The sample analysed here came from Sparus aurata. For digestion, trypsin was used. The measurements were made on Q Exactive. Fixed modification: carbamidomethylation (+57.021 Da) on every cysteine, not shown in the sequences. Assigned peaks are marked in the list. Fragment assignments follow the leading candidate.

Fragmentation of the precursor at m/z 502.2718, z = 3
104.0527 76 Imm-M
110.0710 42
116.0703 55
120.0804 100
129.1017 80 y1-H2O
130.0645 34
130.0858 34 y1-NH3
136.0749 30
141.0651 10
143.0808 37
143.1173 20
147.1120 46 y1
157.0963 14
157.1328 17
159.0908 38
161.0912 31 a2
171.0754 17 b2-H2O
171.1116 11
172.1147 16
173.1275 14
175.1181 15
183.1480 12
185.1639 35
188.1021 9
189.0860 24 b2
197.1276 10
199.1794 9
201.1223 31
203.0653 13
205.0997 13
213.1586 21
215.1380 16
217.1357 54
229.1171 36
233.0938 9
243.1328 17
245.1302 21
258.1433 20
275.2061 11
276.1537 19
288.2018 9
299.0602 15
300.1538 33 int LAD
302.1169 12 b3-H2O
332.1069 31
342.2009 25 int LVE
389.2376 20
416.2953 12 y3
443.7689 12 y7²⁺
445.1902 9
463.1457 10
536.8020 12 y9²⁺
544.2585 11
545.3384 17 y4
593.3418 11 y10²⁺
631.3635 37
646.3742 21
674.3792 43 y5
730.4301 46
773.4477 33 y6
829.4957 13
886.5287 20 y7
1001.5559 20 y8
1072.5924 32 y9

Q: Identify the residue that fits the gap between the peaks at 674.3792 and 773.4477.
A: They sit 99.0685 apart, and that matches valine (V) (residue mass 99.0684).

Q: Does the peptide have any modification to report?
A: Modifications to report: none.

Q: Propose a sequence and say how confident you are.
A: STMLADLVEELRK
Confidence: 0.99
Other possibilities: none

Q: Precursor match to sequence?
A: m/z calculated: 502.2728. Resulting error: -2.1 ppm.

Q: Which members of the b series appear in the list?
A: b2.

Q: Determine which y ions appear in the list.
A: y1, y3, y4, y5, y6, y7, y8, y9 and y10.